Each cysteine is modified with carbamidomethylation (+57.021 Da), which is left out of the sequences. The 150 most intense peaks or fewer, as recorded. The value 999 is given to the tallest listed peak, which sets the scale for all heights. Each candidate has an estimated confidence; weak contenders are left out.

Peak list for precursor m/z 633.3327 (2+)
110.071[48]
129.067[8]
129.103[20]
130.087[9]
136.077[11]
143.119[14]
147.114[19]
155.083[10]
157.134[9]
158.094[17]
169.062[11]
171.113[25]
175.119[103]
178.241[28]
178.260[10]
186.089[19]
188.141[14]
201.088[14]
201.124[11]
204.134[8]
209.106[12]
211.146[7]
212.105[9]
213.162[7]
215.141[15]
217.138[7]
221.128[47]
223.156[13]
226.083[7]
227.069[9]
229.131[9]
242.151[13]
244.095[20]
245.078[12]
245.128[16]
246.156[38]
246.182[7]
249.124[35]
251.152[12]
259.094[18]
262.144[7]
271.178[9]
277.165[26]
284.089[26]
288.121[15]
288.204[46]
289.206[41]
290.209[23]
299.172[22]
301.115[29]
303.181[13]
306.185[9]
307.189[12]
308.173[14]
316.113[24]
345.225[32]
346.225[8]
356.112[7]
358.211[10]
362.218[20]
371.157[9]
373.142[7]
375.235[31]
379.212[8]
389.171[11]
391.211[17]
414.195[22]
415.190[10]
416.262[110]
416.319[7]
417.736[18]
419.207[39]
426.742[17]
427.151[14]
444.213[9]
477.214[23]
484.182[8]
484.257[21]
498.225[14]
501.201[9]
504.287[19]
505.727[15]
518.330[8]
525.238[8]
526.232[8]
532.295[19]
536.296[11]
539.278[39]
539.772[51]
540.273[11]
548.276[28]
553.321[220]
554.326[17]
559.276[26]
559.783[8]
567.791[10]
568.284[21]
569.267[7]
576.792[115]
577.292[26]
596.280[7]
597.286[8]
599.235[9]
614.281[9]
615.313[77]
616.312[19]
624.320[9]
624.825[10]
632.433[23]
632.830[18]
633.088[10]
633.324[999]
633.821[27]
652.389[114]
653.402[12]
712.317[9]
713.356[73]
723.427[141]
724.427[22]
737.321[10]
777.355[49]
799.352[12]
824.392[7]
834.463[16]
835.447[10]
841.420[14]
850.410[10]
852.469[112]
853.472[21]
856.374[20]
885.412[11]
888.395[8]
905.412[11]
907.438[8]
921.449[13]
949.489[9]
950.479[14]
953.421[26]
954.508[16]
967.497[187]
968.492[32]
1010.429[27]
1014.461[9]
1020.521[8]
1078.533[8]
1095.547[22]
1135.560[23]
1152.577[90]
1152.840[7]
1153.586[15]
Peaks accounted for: 175.119 [y1 +R], 246.156 [y2 +A], 345.225 [y3 +V], 416.262 [y4 +A], 553.321 [y5 +H], 652.389 [y6 +V], 723.427 [y7 +A], 362.218 [y7++], 852.469 [y8 +E], 426.742 [y8++], 967.497 [y9 +D], 484.257 [y9++], 1095.547 [y10 +Q], 548.276 [y10++], 1152.577 [y11 +G], 576.792 [y11++], 171.113 [b2 +IG], 299.172 [b3 +Q], 414.195 [b4 +D], 614.281 [b6 +EA], 850.410 [b8 +VH], 921.449 [b9 +A], 1020.521 [b10 +V], 158.094 [y1-NH3], 229.131 [y2-NH3], 536.296 [y5-NH3], 834.463 [y8-H2O], 835.447 [y8-NH3], 417.736 [y8-H2O++], 949.489 [y9-H2O], 1078.533 [y10-NH3], 539.278 [y10-H2O++], 539.772 [y10-NH3++], 1135.560 [y11-NH3], 567.791 [y11-H2O++], 568.284 [y11-NH3++], 143.119 [a2], 271.178 [a3], 624.825 [p-NH3++], 186.089 [internal GQ], 201.088 [internal EA], 227.069 [internal DE-H2O], 242.151 [internal AVA], 244.095 [internal QD], 245.078 [internal DE], 301.115 [internal GQD], 308.173 [internal AVH], 316.113 [internal DEA], 379.212 [internal AVHA], 110.071 [imm H], 346.225 [y3 isotope], 540.273 [y10-NH3++ isotope], 554.326 [y5 isotope], 577.292 [y11++ isotope], 724.427 [y7 isotope], 853.472 [y8 isotope], 968.492 [y9 isotope], 1153.586 [y11 isotope]
Candidates, best first:
* IGQDEAVHAVAR - very strong
Precursor error: -1.2 ppm
Specificity: one end was not made by the enzyme
Order not fixed by the main ion series: none

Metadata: The analysed material came from Moorella thermoacetica ATCC 39073. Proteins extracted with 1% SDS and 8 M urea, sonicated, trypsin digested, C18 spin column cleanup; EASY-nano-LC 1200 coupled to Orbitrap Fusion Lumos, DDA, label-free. The sample: strain: ATCC 39073. enzyme=trypsin. Spectra from Orbitrap Fusion Lumos, fragmentation method HCD.